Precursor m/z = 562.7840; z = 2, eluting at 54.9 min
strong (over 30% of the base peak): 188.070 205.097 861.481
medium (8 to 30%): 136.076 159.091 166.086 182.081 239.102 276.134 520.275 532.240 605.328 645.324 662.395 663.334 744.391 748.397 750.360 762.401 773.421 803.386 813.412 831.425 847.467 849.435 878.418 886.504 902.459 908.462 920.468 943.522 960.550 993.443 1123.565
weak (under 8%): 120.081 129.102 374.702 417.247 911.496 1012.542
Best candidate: EEKYIVSAW
Chance of being right: 0.99
Elemental formula: C53H77N11O16 | Precursor error: -1.4 ppm | Organism: Homo sapiens | Precursor neutral mass: 1123.553 Da
Peak labels: y1 +W 205.097; y2 +A 276.134; b5 663.334; b6 +V 762.401; b7 +S 849.435; b8 +A 920.468; b4-H2O 532.240; b5-H2O 645.324; b6-H2O 744.391; b7-H2O 831.425; b8-H2O 902.459; Y immonium 136.076; W immonium 159.091

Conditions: The analysed material came from Homo sapiens. The study asks whether proteasome-catalyzed peptide cis-splicing generates HLA class I-bound HIV-1 epitopes on infected cells. HLA-I peptides were immunoprecipitated from HIV-1-infected and uninfected human cell lines (C8166 T cells and CD4.221 single HLA allele transfectants) and sequenced de novo by LC-MS/MS to find spliced viral peptides. The samples were not digested with a protease. Spectra from Orbitrap Fusion Lumos.